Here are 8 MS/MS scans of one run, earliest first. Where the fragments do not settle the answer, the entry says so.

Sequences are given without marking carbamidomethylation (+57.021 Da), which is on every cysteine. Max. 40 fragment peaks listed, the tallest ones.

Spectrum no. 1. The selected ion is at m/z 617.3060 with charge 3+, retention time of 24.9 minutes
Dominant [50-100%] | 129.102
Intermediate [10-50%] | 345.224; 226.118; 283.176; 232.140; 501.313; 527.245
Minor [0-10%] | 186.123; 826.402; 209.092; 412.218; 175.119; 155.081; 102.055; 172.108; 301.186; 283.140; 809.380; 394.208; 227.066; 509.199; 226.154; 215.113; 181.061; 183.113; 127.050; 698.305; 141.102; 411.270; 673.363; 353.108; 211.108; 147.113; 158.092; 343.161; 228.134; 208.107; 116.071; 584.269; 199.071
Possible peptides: unknown
Precursor neutral mass: 1848.896 Da

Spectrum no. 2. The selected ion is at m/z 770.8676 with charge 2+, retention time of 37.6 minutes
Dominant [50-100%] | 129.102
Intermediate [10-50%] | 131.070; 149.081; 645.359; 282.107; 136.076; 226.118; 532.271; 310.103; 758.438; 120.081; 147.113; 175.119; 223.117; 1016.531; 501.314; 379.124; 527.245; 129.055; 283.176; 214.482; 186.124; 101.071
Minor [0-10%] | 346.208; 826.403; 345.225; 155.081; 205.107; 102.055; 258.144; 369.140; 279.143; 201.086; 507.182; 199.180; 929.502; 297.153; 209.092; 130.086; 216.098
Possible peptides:
- D[Dehydrated]DPSQSANVLGEAQK (confidence 40%)
- DD[Dehydrated]PSQSANVLGEAQK (confidence 40%)
- DDPS[Dehydrated]QSANVLGEAQK (confidence 10%)
These differ only in where the modification sits.
Protein match: Immunoglobulin G-binding protein A (spa, P38507) | Taxon: Staphylococcus aureus | Precursor neutral mass: 1539.721 Da
Fragment annotation, taking the likeliest candidate: 101.071 immonium Q | 102.055 immonium E | 129.102 y1-18 | 130.086 y1-17 | 147.113 y1 | 258.144 y2-17 | 282.107 a3 | 310.103 b3 | 346.208 y3 | 379.124 b4-18 | 507.182 b5-18 | 532.271 y5 | 645.359 y6 | 929.502 y9 | 1016.531 y10

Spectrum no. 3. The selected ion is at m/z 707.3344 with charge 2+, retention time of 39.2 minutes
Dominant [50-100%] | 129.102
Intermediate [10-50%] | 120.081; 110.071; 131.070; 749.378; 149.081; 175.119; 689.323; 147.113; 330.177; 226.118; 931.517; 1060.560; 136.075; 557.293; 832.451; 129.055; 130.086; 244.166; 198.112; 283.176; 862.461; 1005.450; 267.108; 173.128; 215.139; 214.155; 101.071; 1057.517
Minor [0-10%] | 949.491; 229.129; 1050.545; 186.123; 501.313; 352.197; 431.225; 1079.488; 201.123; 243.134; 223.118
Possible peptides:
- ASGM[Oxidation]TSLSAELSSR isolated at M+1 (confidence 90%)
Modified residues: oxidation on M4 | Protein match: Runt-related transcription factor 1 (Runx1, Q03347) | Taxon: Mus musculus | Precursor neutral mass: 1412.654 Da (M+1 peak) | Order taken from the database: A1-M4, S8-S13
Fragment annotation: 175.119 y1 | 749.378 y7 | 862.461 y8 | 949.491 y9 | 1050.545 y10

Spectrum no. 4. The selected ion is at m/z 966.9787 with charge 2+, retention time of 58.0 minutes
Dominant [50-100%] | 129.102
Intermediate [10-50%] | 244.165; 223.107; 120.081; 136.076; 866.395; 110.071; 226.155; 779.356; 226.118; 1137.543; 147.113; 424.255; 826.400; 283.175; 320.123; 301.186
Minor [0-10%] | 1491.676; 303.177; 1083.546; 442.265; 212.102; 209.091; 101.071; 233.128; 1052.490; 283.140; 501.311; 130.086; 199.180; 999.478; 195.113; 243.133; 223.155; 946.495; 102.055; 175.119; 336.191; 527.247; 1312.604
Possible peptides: not identified
Precursor neutral mass: 1931.943 Da

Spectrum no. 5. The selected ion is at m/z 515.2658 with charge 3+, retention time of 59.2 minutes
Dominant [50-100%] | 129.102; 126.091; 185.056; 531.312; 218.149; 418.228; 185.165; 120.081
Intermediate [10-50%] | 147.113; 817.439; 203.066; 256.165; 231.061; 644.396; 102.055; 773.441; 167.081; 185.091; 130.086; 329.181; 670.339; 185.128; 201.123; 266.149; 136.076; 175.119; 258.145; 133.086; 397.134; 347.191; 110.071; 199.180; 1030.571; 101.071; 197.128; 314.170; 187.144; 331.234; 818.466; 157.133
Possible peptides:
- DDPSVSK[Acetyl]EILAEAK (confidence 90%)
Modified residues: acetylation on K7 | Precursor mass error: -1.4 ppm | Protein match: Immunoglobulin G-binding protein A (spa, P38507) | Taxon: Staphylococcus aureus | Precursor neutral mass: 1542.776 Da | Order taken from the database: P3-V5, S6-K7
Fragment annotation: 102.055 immonium E | 126.091 immonium K(ac)-17 | 129.102 y1-18 | 130.086 y1-17 | 147.113 y1 | 201.123 y2-17 | 203.066 a2 | 218.149 y2 | 231.061 b2 | 314.170 int. LAE | 329.181 y3-18 | 347.191 y3 | 397.134 b4-18 | 418.228 y4 | 531.312 y5 | 644.396 y6 | 670.339 int. PSVSK[Acetyl]E | 773.441 y7 | 1030.571 y9

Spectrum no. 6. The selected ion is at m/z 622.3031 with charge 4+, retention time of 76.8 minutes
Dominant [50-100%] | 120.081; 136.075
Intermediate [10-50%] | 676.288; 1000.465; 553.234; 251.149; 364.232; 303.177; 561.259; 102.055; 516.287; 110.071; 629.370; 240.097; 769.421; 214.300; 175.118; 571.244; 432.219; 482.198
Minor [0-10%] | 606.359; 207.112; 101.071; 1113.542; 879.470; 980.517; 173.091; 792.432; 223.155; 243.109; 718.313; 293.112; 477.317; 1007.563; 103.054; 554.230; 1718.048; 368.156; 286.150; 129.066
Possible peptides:
- EQQNAFYEILHLPNLN[Deamidated]EEQR (confidence 90%)
Modified residues: deamidation on N16 | Precursor mass error: -1.6 ppm | Protein match: Immunoglobulin G-binding protein A (spa, P38507) | Taxon: Staphylococcus aureus | Precursor neutral mass: 2485.183 Da | Order taken from the database: E1-A5, Y7-H11, P13-L15
Fragment annotation: 101.071 immonium Q | 102.055 a1 | 110.071 immonium H | 120.081 immonium F | 136.075 immonium Y | 175.118 y1 | 223.155 int. LH-28 | 240.097 b2-18 | 243.109 int. QN | 251.149 int. LH | 286.150 y2-17 | 293.112 int. YE | 303.177 y2 | 364.232 int. ILH | 368.156 b3-18 | 432.219 y3 | 477.317 int. ILHL | 482.198 b4-18 | 553.234 b5-18 | 561.259 y4 | 571.244 b5 | 676.288 y5 | 718.313 b6 | 1000.465 y8 | 1113.542 y9

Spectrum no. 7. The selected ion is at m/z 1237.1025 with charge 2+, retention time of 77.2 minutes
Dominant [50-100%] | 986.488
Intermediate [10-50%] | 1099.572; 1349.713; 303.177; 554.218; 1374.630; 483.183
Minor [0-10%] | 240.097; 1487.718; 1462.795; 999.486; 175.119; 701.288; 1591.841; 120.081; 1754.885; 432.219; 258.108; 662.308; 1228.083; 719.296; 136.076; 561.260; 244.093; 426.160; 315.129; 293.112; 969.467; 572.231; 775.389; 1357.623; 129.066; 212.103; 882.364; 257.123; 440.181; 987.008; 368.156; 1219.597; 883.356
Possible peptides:
- EQQN[Deamidated]AFYEILHLPNLTEEQR (confidence 98%)
Modified residues: deamidation on N4 | Precursor mass error: -0.7 ppm | Protein match: Immunoglobulin G-binding protein A (spa, P38507) | Taxon: Staphylococcus aureus | Precursor neutral mass: 2472.190 Da | Order taken from the database: E1-Q2, Q3-N4, L10-H11, P13-N14
Fragment annotation: 120.081 immonium F | 136.076 immonium Y | 175.119 y1 | 212.103 int. PN | 240.097 b2-18 | 244.093 int. QN[Deamidated] | 257.123 int. QQ | 258.108 b2 | 293.112 int. YE | 303.177 y2 | 315.129 int. QN[Deamidated]A | 368.156 b3-18 | 432.219 y3 | 440.181 int. FYE | 483.183 b4-18 | 554.218 b5-18 | 561.260 y4 | 572.231 b5 | 662.308 y5 | 701.288 b6-18 | 719.296 b6 | 775.389 y6 | 882.364 b7 | 969.467 y8-17 | 986.488 y8 | 987.008 y16^2 | 1099.572 y9 | 1219.597 y10-17 | 1349.713 y11 | 1374.630 b11 | 1462.795 y12 | 1487.718 b12 | 1591.841 y13

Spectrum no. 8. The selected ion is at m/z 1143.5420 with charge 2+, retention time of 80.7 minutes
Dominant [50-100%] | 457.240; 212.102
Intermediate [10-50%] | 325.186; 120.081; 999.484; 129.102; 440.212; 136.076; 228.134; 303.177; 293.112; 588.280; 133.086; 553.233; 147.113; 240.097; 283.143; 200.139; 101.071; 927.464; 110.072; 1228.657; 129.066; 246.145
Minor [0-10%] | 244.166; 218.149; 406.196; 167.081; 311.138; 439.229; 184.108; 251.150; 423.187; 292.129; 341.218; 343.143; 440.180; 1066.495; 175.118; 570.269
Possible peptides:
- FNKDQQSAFYEILNMPNLN (confidence 60%)
Precursor neutral mass: 2285.069 Da
Fragment annotation: 101.071 immonium Q | 120.081 immonium F | 136.076 immonium Y | 228.134 y2-18 | 246.145 y2 | 325.186 int. PNL | 341.218 int. ILN | 343.143 int. NMP | 406.196 int. YEI | 439.229 y4-18 | 440.180 int. FYE | 440.212 y4-17 | 457.240 y4 | 588.280 y5 | 1066.495 b9

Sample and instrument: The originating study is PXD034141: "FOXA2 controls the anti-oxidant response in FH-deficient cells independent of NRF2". The sample was taken from Mus musculus. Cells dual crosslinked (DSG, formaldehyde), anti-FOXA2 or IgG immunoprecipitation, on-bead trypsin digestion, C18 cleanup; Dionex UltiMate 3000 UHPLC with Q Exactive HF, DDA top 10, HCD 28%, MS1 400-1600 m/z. Conditions of this sample: strain: Fh1-/- clone 1 cell line; material: cells; genotype: Fh1 knockout; time: 48 hours culture; extract: RIME immunoprecipitation, on-bead tryptic digest. The digest was prepared with trypsin. The instrument was Q Exactive HF, and the fragmentation method was HCD.